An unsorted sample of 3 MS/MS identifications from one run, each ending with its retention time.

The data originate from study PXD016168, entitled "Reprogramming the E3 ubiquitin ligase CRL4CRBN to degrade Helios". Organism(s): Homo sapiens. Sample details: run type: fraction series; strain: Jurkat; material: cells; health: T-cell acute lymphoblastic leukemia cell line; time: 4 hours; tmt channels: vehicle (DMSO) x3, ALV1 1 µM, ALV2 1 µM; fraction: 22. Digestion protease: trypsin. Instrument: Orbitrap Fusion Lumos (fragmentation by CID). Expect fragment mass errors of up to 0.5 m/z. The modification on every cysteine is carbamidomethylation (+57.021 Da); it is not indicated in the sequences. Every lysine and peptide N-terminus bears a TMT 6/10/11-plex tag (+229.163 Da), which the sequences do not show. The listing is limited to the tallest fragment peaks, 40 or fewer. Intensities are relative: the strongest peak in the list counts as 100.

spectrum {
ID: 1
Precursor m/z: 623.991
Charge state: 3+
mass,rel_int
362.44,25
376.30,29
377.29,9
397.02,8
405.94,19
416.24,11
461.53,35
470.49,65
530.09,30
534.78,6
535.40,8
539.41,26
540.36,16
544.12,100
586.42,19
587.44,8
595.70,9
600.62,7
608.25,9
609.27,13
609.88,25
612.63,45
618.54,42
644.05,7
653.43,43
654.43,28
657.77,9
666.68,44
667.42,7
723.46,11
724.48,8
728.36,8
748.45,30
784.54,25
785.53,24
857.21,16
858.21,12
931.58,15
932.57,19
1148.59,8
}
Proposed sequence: ADGLHSEFMNYK
Confidence: almost certain
Identified fragments: 362.44: b5++, 376.30: y1, 377.29: y1 iso1, 397.02: b6-H2O++, 405.94: b6++, 416.24: b2, 461.53: b7-H2O++, 470.49: b7++, 534.78: b8-H2O++, 539.41: y2, 544.12: b8++, 586.42: b4, 587.44: b4 iso1, 600.62: b9-H2O++, 609.27: b9++, 653.43: y3, 666.68: b10++, 723.46: b5, 728.36: y10++, 784.54: y4, 931.58: y5
Retention time: 81.4 min

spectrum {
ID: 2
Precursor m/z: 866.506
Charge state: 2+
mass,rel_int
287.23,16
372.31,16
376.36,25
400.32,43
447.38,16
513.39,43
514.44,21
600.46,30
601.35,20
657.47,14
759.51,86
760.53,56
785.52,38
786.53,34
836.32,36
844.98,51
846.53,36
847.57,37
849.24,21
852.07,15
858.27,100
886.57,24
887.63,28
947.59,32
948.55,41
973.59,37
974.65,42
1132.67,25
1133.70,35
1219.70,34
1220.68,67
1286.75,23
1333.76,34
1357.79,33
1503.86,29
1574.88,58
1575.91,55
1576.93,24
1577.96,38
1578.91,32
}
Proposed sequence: GLLSGQTSPTNAK
Confidence: almost certain
Identified fragments: 287.23: b1, 372.31: a2, 376.36: y1, 400.32: b2, 447.38: y2, 513.39: b3, 600.46: b4, 657.47: b5, 759.51: y5, 785.52: b6, 846.53: y6, 886.57: b7, 947.59: y7, 973.59: b8, 1132.67: y9, 1219.70: y10
Retention time: 60.7 min

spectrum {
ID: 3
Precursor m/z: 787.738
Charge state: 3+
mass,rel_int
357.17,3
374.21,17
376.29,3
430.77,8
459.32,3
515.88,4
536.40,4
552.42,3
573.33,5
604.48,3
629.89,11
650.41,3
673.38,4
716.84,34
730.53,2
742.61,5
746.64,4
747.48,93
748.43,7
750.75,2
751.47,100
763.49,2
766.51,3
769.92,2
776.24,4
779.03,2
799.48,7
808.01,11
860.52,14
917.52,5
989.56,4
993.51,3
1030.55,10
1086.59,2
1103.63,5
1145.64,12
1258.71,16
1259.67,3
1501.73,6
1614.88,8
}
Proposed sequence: SDLQDELDINELPNCK
Confidence: almost certain
Identified fragments: 374.21: y4++, 376.29: y1, 430.77: y5++, 459.32: b6++, 515.88: b7++, 536.40: y2, 552.42: y7++, 573.33: b8++, 629.89: b9++, 650.41: y3, 673.38: b4, 742.61: b11-H2O++, 747.48: y4, 748.43: y4 iso1, 751.47: b11++, 808.01: b12++, 860.52: y5, 917.52: b6, 989.56: y6, 993.51: b15++, 1030.55: b7, 1103.63: y7, 1145.64: b8, 1258.71: b9, 1259.67: b9 iso1, 1501.73: b11, 1614.88: b12
Retention time: 138.3 min